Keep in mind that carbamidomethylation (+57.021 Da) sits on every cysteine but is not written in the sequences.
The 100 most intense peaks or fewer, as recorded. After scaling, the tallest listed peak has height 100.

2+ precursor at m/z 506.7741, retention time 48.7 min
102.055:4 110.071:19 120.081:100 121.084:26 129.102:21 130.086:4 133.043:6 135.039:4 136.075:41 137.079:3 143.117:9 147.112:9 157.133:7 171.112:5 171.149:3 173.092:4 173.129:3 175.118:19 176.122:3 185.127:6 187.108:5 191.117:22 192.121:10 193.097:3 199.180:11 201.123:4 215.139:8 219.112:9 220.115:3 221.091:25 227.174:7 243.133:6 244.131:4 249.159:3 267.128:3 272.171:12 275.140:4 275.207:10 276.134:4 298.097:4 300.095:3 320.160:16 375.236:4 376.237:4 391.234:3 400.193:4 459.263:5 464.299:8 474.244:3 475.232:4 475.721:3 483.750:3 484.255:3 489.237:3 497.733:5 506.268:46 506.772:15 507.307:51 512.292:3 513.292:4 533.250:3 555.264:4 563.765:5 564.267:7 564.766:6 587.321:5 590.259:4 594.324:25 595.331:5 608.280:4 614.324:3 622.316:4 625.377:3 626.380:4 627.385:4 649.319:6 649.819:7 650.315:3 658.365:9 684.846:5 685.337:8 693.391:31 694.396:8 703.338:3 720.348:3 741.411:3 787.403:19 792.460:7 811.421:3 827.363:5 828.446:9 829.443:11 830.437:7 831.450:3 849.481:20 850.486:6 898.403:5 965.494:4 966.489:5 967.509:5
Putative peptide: YGVVGFDKK
Confidence: 99%
Mods: none
Elemental formula: C48H73N11O13
Share of listed intensity explained: 41%
Bond coverage: 6 of 8
Precursor neutral mass: 1011.534 Da
Stretches of unproven order: G5-D7
Labelled peaks: 120.08 -> immonium F | 136.08 -> immonium Y | 693.39 -> y6 | 121.08 -> immonium F M+1 | 221.09 -> b2 | 594.32 -> y5 | 129.10 -> y1-H2O | 849.48 -> y8 | 320.16 -> b3 | 506.77 -> prec++ | 275.21 -> y2 | 147.11 -> y1 | 694.40 -> y6 M+1 | 792.46 -> y7 | 850.49 -> y8 M+1 | 595.33 -> y5 M+1 | 244.13 -> int(DK) | 130.09 -> y1-NH3 | 193.10 -> a2 | 137.08 -> immonium Y M+1

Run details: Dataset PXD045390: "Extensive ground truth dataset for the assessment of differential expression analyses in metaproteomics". Protease for the digest: trypsin. MS2 spectra: HCD, acquired on Orbitrap Exploris 480.